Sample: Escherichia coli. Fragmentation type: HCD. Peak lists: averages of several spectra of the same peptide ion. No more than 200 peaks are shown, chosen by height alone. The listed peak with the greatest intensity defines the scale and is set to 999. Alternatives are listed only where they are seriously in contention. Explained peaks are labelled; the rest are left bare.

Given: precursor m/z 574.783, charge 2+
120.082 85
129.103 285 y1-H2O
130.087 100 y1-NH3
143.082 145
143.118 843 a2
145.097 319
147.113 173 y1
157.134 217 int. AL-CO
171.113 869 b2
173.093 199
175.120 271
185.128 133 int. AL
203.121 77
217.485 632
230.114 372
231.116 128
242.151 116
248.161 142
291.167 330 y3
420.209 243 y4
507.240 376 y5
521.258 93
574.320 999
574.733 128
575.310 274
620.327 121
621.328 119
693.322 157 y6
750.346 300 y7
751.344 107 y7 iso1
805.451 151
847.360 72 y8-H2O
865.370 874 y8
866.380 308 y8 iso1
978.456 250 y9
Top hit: VALN[+0.9840]GWSESGK 99%
Formula: C50H77N13O18
Calculated monoisotopic mass: 1147.5510 Da